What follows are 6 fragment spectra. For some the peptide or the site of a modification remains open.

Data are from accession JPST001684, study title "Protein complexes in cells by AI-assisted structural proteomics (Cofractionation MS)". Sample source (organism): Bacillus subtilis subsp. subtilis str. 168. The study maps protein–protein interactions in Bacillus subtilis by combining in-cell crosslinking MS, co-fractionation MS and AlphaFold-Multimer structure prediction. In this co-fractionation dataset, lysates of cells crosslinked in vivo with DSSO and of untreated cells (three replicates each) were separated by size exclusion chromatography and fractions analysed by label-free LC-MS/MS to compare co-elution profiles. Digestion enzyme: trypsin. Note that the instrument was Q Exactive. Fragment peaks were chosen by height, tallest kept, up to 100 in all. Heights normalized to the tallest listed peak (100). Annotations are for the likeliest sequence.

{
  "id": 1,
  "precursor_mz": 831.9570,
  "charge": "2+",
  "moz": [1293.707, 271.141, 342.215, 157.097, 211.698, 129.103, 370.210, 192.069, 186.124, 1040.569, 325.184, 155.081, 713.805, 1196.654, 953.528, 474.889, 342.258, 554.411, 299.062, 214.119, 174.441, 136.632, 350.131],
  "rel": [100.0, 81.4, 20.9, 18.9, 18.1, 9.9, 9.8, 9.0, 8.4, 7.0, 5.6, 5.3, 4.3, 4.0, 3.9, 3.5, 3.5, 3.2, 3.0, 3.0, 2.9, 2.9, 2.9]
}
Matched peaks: y9 (953.528), y10 (1040.569), y12 (1196.654), y13 (1293.707), b2 (157.097), b3 (271.141), b4 (370.210), a2 (129.103), a4 (342.215), internal PG (155.081), internal VN-CO (186.124), internal VN (214.119)
Peptide call: GVNVPGVSVN[Ammonia-loss]LPGITEK (prob. 35%)

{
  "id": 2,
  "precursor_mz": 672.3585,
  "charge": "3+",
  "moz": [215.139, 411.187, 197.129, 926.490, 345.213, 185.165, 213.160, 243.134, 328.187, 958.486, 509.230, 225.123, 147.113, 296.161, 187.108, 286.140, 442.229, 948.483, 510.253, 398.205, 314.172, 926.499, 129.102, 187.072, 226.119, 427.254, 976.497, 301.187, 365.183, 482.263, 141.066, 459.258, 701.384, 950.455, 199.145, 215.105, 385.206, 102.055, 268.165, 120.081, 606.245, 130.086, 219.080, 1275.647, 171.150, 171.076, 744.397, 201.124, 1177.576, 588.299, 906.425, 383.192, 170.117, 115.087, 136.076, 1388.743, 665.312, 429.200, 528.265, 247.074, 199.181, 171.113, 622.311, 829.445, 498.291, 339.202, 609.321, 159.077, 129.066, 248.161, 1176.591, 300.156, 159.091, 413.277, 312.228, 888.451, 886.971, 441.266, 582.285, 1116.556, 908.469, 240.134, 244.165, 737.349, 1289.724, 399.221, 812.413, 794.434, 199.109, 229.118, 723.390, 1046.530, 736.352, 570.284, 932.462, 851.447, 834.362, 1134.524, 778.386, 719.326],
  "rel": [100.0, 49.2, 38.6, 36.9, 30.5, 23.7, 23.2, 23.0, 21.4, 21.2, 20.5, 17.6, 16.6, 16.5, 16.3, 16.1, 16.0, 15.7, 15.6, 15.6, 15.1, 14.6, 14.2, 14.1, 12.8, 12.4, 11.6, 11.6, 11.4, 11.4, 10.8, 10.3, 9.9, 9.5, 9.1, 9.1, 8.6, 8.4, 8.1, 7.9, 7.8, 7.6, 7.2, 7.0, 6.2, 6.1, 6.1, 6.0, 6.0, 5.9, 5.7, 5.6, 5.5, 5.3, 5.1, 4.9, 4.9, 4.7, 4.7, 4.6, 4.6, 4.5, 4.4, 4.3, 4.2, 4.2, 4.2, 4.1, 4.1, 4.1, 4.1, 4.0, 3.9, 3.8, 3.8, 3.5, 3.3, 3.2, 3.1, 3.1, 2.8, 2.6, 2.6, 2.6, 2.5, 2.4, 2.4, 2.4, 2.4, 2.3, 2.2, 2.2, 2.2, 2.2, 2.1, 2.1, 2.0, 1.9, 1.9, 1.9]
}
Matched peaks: y1 (147.113), y2 (248.161), y3 (345.213), y4 (459.258), y5 (588.299), y6 (701.384), y7 (829.445), y8 (926.490), y10 (1176.591), y11 (1275.647), y12 (1388.743), y13++ (744.397), y15++ (851.447), y16++ (886.971), b2 (243.134), b3 (314.172), b4 (429.200), b5 (528.265), b9 (976.497), y1-H2O (129.102), y1-NH3 (130.086), y3-NH3 (328.187), y4-NH3 (442.229), y5-H2O (570.284), y5-NH3++ (286.140), y7-NH3 (812.413), y8-H2O (908.469), b2-H2O (225.123), b3-H2O (296.161), b4-H2O (411.187), b5-H2O (510.253), b6-H2O (609.321), b9-H2O (958.486), a1 (102.055), a2 (215.139), internal AD-CO (159.077), internal PT-CO (171.113), internal VV-CO (171.150), internal VL-CO (185.165), internal AD (187.072), internal PT (199.109), internal VV (199.145), internal VL (213.160), internal PQ (226.119), internal LAD (300.156), internal VVL (312.228), internal IPQ (339.202), internal ADVV (385.206), internal LADV (399.221), internal DVVL (427.254), internal PQLEN (582.285)
Peptide call: ELADVVLVDIPQLENPTK and a sodium ion in place of a proton (+21.982 Da), position not fixed by the fragments (prob. 90%)

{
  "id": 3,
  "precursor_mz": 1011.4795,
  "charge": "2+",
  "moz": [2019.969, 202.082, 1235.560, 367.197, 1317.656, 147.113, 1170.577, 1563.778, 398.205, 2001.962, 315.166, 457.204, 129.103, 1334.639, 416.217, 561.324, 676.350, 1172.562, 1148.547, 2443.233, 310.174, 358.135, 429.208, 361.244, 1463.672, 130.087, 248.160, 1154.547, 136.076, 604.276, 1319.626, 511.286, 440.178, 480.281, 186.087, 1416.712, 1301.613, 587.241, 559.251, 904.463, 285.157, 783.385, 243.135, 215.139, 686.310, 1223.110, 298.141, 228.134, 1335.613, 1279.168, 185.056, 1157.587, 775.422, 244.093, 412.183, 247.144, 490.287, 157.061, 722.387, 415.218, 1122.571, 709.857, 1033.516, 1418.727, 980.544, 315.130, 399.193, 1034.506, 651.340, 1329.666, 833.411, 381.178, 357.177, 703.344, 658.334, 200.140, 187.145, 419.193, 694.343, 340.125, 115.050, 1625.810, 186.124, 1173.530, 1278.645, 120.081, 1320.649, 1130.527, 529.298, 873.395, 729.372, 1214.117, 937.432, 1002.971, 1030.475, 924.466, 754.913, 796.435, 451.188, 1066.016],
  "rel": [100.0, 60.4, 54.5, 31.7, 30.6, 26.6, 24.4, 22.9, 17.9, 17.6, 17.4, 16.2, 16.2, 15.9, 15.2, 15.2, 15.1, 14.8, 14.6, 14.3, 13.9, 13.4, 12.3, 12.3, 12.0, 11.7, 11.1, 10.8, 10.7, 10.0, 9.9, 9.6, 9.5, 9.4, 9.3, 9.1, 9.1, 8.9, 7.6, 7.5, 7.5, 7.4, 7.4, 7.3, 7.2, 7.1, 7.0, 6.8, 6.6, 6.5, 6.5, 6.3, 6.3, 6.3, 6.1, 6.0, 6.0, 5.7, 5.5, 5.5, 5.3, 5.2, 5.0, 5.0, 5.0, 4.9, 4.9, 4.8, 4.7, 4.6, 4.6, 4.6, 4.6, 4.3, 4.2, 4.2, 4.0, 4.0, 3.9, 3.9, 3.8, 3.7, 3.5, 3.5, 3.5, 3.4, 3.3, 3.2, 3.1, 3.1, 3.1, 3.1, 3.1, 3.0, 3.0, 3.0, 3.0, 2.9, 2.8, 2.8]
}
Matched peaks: y1 (147.113), y2 (310.174), y3 (367.197), y4 (480.281), y6 (651.340), y7 (722.387), y11 (1172.562), y12 (1319.626), y13++ (709.857), y14++ (783.385), b3 (244.093), b4 (358.135), b5 (457.204), b6 (604.276), b7 (703.344), b10 (1034.506), y1-H2O (129.103), y1-NH3 (130.087), y11-H2O (1154.547), y12-H2O (1301.613), b4-H2O (340.125), b5-NH3 (440.178), b6-NH3 (587.241), b7-NH3 (686.310), a5 (429.208), parent-NH3++ (1002.971), internal ANV (285.157), immonium F (120.081), immonium Y (136.076)
Peptide call: GDANVFVFPSLEAGNIGYK + an aluminium ion in place of three protons (+23.958 Da) (site open) (prob. 90%)

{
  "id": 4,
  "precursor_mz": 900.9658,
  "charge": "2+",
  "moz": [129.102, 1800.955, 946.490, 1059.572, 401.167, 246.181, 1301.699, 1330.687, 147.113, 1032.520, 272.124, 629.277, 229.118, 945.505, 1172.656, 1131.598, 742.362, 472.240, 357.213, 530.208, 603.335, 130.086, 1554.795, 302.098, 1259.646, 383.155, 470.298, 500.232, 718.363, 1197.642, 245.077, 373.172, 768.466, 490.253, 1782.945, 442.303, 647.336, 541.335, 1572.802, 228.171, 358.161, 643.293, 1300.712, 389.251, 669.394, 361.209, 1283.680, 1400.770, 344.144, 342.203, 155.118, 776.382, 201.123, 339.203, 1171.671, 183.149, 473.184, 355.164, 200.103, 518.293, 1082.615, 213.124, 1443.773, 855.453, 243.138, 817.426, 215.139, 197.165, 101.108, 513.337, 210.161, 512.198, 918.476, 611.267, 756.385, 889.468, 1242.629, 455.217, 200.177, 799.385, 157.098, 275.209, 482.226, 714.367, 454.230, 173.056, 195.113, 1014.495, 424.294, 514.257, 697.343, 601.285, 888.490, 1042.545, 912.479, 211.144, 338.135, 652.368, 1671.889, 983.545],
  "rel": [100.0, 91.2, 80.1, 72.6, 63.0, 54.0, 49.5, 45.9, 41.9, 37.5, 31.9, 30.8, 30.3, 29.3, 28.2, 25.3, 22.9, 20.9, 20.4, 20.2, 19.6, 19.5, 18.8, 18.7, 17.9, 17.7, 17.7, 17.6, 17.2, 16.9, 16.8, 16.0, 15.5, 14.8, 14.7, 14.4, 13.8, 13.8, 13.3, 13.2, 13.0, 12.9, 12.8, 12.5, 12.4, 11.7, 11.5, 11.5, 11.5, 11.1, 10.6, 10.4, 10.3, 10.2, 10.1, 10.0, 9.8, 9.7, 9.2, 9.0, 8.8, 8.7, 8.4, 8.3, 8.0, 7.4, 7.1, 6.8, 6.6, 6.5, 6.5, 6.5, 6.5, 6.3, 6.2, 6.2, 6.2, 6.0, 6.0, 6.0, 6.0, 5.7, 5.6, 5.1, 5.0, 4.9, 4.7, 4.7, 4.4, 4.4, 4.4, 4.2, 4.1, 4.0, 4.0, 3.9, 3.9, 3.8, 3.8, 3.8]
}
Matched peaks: y1 (147.113), y2 (275.209), y3 (389.251), y4 (518.293), y5 (647.336), y6 (776.382), y7 (889.468), y8 (946.490), y9 (1059.572), y10 (1172.656), y11 (1301.699), y12 (1400.770), b2 (157.098), b3 (272.124), b4 (401.167), b5 (500.232), b6 (629.277), b7 (742.362), b8 (855.453), b9 (912.479), y1-NH3 (130.086), y9-NH3 (1042.545), y11-H2O (1283.680), b4-H2O (383.155), b5-H2O (482.226), b6-H2O (611.267), a2 (129.102), a4 (373.172), a5 (472.240), a6 (601.285), a7 (714.367), internal GD (173.056), internal EV-CO (201.123), internal EV (229.118), internal DE (245.077), internal GDE (302.098), internal VEI (342.203), internal DEV (344.144), internal EVE (358.161), immonium K (101.108)
Peptide call: VGDEVEIIGLQ[Deamidated]EENKK (prob. 99%)

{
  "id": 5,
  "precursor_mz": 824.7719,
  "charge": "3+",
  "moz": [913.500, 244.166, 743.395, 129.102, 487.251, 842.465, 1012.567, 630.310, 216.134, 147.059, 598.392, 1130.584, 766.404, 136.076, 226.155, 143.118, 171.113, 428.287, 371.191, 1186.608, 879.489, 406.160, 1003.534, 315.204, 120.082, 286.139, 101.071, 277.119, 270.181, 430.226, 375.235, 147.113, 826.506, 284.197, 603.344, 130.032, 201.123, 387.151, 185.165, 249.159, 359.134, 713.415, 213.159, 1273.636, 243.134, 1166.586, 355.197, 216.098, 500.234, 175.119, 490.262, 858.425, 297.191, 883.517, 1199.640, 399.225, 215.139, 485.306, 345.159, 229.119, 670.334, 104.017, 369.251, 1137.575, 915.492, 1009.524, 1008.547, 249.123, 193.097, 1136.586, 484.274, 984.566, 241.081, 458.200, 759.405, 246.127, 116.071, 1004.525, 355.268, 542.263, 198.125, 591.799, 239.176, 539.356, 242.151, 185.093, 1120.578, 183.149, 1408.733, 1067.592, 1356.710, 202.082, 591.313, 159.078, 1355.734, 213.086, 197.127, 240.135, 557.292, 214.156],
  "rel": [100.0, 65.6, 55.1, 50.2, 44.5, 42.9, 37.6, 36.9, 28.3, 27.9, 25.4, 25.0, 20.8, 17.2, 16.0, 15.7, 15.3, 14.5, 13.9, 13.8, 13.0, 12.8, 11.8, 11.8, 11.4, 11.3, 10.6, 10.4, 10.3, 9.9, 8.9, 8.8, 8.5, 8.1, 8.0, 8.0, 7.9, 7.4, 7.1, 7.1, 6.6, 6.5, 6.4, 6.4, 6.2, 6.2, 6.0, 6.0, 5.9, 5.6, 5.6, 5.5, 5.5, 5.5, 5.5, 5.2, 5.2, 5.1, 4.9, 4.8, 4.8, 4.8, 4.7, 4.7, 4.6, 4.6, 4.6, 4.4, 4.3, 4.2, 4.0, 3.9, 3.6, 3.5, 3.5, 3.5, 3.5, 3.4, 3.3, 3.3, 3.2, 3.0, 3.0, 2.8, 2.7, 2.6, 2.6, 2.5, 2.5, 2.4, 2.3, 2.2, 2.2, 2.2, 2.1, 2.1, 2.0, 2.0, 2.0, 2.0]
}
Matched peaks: y1 (147.113), y2 (244.166), y4 (430.226), y5 (487.251), y6 (630.310), y7 (743.395), y8 (842.465), y9 (913.500), y10 (1012.567), y11 (1186.608), y12 (1273.636), b2 (216.134), b3 (315.204), b4 (428.287), b5 (485.306), b6 (598.392), b7 (713.415), b8 (826.506), b9 (883.517), b10 (984.566), b12 (1199.640), y1-H2O (129.102), y2-H2O (226.155), y3-H2O (355.197), y22-NH3++ (1120.578), b2-H2O (198.125), b3-H2O (297.191), b10-NH3++ (484.274), b11-H2O (1067.592), internal IG-CO (143.118), internal GT (159.078), internal IG (171.113), internal VI-CO (185.165), internal ID-CO (201.123), internal NS (202.082), internal VI (213.159), internal TN (216.098), internal ID (229.119), internal VIG (270.181), internal IGI (284.197), internal GID (286.139), internal C[+71.0371]VA (345.159), internal LE[+14.0157]GG (371.191), internal E[+14.0157]GGE (387.151), internal IGID (399.225)
Peptide call: SKVIGIDLGTTNSC[+71.0371]VAVLE[+14.0157]GGEPK (prob. 40%)

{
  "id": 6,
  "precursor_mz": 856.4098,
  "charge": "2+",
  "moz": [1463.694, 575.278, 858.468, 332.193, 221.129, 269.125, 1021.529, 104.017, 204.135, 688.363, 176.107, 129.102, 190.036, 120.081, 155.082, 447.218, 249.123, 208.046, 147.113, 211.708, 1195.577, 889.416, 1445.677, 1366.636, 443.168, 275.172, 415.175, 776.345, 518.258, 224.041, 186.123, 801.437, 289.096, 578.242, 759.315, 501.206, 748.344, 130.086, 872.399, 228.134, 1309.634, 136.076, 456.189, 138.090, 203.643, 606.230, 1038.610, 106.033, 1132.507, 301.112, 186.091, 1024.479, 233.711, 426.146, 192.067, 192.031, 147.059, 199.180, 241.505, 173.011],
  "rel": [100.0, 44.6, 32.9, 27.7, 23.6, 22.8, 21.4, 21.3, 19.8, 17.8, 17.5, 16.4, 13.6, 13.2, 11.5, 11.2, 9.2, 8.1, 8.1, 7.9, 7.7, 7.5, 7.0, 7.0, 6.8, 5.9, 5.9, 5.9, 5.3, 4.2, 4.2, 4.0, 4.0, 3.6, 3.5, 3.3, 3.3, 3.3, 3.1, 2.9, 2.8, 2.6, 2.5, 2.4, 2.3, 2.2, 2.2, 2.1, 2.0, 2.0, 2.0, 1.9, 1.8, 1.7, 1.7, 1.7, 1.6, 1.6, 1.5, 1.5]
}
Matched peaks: y1 (147.113), y2 (204.135), y3 (275.172), y4 (332.193), y5 (447.218), y6 (518.258), y7 (575.278), y8 (688.363), y10 (858.468), y11 (1021.529), y12 (1195.577), y14 (1366.636), y15 (1463.694), b2 (249.123), y1-H2O (129.102), y1-NH3 (130.086), y2-H2O (186.123), a2 (221.129), internal PG (155.082), internal PGN (269.125), internal NC[+71.0371] (289.096), internal GAN[+0.9840]G (301.112), internal PGNC[+71.0371] (443.168), internal PGNC[+71.0371]Y (606.230), immonium F (120.081), immonium Y (136.076)
Peptide call: FTPGNC[+71.0371]YGLIGAN[+0.9840]GAGK (prob. 90%)